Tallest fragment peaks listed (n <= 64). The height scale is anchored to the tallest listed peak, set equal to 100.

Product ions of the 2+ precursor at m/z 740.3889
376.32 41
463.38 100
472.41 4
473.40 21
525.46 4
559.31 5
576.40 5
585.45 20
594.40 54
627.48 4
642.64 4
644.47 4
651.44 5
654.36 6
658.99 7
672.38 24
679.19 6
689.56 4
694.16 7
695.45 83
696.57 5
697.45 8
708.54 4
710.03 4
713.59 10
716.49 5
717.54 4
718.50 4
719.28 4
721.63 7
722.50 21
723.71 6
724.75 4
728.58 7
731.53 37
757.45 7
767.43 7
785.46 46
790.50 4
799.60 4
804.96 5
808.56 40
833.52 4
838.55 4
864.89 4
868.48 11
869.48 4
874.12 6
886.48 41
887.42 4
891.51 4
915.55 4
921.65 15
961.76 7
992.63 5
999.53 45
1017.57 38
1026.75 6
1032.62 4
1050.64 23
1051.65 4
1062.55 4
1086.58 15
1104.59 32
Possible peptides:
1. GWDEALLTMSK[TMT6plex], probability 99%
Modifications: a TMT 6/10/11-plex tag on K11
Monoisotopic mass: 1478.7642 Da
Mass error: -0.6 ppm
Matched intensity: 72%
Bond coverage: 7 of 10
From protein: Peptidyl-prolyl cis-trans isomerase FKBP3 (FKBP3, Q00688)
Position in protein: 174-184
Species: Homo sapiens
Neutral mass: 1478.763 Da
Residues the ladder does not order: G1-E4
Peak labels: [(463.38, "y2"), (695.45, "y4"), (594.40, "y3"), (785.46, "b7"), (999.53, "b9-18"), (376.32, "y1"), (886.48, "b8"), (808.56, "y5"), (1017.57, "b9"), (731.53, "parent-18^2"), (1104.59, "b10"), (672.38, "b6"), (1086.58, "b10-18"), (921.65, "y6"), (868.48, "b8-18"), (767.43, "b7-18"), (757.45, "a7"), (654.36, "b6-18"), (576.40, "y3-18"), (696.57, "y4 M+1"), (992.63, "y7"), (559.31, "b5"), (790.50, "y5-18"), (887.42, "b8 M+1"), (869.48, "b8-18 M+1")]

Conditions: Species of origin: Homo sapiens. Experimental condition: run type: fraction series; strain: Jurkat; material: cells; health: T-cell acute lymphoblastic leukemia cell line; time: 4 hours; tmt channels: vehicle (DMSO) x3, ALV1 1 µM, ALV2 1 µM; fraction: 22. Proteins were cut into peptides with trypsin. For these measurements the instrument was Orbitrap Fusion Lumos and fragmentation was done by CID. Fragment m/z values are accurate only to about 0.5.